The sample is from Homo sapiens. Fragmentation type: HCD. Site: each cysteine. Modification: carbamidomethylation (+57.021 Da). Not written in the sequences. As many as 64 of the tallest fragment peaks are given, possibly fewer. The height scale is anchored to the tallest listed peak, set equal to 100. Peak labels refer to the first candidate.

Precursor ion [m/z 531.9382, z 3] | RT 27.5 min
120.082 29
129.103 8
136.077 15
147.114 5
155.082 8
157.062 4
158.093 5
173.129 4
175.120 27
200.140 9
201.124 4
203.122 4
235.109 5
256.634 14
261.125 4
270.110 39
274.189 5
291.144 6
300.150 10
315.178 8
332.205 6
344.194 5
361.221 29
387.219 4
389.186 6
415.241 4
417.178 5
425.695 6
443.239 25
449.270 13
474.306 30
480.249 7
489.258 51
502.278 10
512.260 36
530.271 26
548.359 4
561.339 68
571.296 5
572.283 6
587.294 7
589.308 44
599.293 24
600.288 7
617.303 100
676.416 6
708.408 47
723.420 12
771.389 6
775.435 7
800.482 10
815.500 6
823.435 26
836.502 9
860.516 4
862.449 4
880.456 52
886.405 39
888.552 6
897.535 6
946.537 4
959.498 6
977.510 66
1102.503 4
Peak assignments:
imm F	120.082
PG internal	155.082
b3++	158.093
SI-CO internal	173.129
y1	175.120
SI internal	201.124
FS internal	235.109
b5-H2O++	256.634
PGD internal	270.110
y2	274.189
b6-H2O++	300.150
b3	315.178
y3-NH3	344.194
y3	361.221
a4	415.241
PGDF internal	417.178
b4	443.239
y4	474.306
y9-H2O++	480.249
y9++	489.258
a5	502.278
b5-H2O	512.260
b5	530.271
y5	561.339
a6	589.308
b6-H2O	599.293
b6	617.303
y6	708.408
y7	823.435
y8-H2O	862.449
y8	880.456
b9	886.405
y9-H2O	959.498
y9	977.510
b11-H2O	1102.503
Interpretation: RASQSSPGDFSISVR
Est. probability: 0.99
Modifications: none; Elemental formula: C66H108N22O24; Monoisotopic mass: 1592.7907 Da; Precursor error: +1.3 ppm; Matched intensity: 82%; Cleavages seen: 12 of 14; Protein's organism: Homo sapiens; Residues the ladder does not order: R1-S3